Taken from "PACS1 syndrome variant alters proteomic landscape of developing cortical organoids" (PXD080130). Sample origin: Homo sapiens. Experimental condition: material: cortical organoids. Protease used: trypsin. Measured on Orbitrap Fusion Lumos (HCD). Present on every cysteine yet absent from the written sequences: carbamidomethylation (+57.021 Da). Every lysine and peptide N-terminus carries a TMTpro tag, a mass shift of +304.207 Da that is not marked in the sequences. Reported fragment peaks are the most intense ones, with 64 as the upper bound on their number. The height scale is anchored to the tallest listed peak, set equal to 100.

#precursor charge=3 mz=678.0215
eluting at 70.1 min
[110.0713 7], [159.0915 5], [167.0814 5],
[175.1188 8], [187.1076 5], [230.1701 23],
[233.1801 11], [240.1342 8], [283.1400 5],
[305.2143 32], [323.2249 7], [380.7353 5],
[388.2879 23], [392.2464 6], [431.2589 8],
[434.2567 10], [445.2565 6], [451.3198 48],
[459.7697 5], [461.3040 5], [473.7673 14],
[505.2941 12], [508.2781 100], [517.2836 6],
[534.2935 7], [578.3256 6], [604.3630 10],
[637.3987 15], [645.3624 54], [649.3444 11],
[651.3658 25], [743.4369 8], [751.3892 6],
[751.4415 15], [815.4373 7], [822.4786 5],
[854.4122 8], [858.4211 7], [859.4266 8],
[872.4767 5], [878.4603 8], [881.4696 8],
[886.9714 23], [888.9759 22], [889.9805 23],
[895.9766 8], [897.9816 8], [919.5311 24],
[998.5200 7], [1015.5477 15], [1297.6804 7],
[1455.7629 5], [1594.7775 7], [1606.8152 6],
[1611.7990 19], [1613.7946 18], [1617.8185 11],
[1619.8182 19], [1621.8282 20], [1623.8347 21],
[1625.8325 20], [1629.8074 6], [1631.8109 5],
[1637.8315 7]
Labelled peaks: b7-H3PO4(2+) 508.2781 | prec-H3PO4(3+) 645.3624 | y1 451.3198 | whole tag 305.2143 | y5 919.5311 | y2 637.3987 | y3 751.4415 | b7-H3PO4 1015.5477 | b6(2+) 473.7673 | b2 505.2941 | b10-H3PO4(2+) 649.3444 | b1 434.2567 | b3 604.3630 | b4-NH3 743.4369 | b10-H3PO4 1297.6804 | b5(2+) 445.2565 | int. PAN 283.1400 | b5-NH3 872.4767 | b4(2+) 380.7353 | imm. W 159.0915 | y4 822.4786
Proposed peptides:
1. EAVREGS[+79.9663]PANWK 0.99
Elemental formula: C74[13C]14H141N20[15N]4O28P | Precursor mass error: -0.4 ppm | Intensity explained: 46% | Bonds covered: 11 of 11 | Taxon: Homo sapiens | Observed mass: 2031.043 Da